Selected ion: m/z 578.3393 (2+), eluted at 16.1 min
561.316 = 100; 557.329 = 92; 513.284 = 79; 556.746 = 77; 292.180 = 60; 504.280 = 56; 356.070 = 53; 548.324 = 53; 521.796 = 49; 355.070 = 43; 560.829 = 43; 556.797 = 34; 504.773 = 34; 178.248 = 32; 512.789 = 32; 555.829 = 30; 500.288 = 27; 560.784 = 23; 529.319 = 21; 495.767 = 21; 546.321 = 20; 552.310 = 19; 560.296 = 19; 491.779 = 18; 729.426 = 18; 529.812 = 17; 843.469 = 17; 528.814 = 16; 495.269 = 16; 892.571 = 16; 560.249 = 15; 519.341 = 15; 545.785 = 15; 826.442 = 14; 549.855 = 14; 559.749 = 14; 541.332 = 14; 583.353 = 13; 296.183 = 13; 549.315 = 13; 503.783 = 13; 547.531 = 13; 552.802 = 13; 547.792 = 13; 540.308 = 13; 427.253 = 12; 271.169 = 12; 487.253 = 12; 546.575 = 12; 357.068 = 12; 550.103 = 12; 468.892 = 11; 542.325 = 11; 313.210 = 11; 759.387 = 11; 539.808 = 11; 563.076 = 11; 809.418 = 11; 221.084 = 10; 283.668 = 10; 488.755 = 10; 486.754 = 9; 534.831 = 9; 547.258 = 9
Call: RRNREIAQL
Probability correct: 0.95
Mods: none
Elemental formula: C47H86N20O14
Intensity explained: 20%
Bonds covered: 5 of 8
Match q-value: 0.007
Species: Homo sapiens
Precursor neutral mass: 1154.664 Da
Labelled peaks: 283.668 (b4-NH3++), 292.180 (b4++), 296.183 (b2-NH3), 313.210 (b2), 427.253 (b3), 491.779 (y8-NH3++), 500.288 (y8++), 503.783 (b8-H2O++), 504.280 (b8-NH3++), 512.789 (b8++), 583.353 (b4), 729.426 (y6), 826.442 (y7-NH3), 843.469 (y7)

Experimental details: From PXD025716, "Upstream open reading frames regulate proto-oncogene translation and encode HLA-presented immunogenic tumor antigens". Biological source: Homo sapiens. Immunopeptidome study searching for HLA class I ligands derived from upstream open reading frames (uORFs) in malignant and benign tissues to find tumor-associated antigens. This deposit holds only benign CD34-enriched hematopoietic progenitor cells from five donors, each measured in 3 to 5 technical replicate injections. Sample conditions: material: CD34-enriched hematopoietic progenitor cells from mobilized blood; clinical group: benign (no hematological malignancy); extract: HLA class I peptides (W6/32 immunoaffinity); method: nano-LC-MS/MS, Orbitrap Fusion Lumos, CID, positive. Measurement was carried out with no protease digestion. Fragmented by CID.